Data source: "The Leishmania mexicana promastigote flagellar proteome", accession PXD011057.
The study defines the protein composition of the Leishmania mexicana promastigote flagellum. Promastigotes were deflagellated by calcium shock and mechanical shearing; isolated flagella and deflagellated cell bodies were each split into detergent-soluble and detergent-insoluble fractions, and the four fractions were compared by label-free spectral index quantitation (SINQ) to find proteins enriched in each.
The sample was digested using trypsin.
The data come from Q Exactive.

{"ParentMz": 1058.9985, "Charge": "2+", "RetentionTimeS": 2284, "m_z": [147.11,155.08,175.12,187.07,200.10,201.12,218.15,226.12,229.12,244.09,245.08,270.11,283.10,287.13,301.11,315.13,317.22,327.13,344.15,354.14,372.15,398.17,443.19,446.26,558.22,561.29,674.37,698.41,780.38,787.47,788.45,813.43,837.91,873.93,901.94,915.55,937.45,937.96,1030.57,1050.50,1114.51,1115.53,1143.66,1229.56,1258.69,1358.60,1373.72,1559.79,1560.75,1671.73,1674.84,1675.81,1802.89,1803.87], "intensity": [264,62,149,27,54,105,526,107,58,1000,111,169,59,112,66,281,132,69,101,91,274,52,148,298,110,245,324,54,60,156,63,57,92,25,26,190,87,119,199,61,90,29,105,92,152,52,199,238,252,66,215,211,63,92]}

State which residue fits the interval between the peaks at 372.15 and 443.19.
The separation is 71.04, consistent with alanine (A) at residue mass 71.04.

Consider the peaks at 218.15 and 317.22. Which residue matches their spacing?
With a residue mass of 99.07, valine (V) matches the gap of 99.07.

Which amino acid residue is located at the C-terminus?
Lysine, written K.

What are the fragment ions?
{"y1+ +K": 147.11, "y2+ +A": 218.15, "y3+ +V": 317.22, "y4+ +E": 446.26, "y5+ +D": 561.29, "y6+ +L": 674.37, "y7+ +L": 787.47, "y8+ +K": 915.55, "y9+ +D": 1030.57, "y10+ +L": 1143.66, "y11+ +D": 1258.69, "y12+ +D": 1373.72, "y14+ +GE": 1559.79, "y14++": 780.38, "y15++ +D": 837.91, "y17+ +GA": 1802.89, "y17++": 901.94, "y18++ +A": 937.45, "b3+ +AGD": 244.09, "b4+ +A": 315.13, "b5+ +G": 372.15, "b6+ +A": 443.19, "b7+ +D": 558.22, "b17+": 1671.73, "y2-NH3+": 201.12, "b5-H2O+": 354.14, "a4+": 287.13, "prec-NH3++": 1050.50, "internal-DA": 187.07, "internal-AGA": 200.10, "internal-DL": 229.12, "internal-ED": 245.08, "internal-GDAG": 301.11}

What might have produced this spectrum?
* AGDAGADGEDDLDKLLDEVAK (almost certain)

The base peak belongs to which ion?
The ion b3+ accounts for m/z 244.09: the first 3 residues (AGD), charge 1+.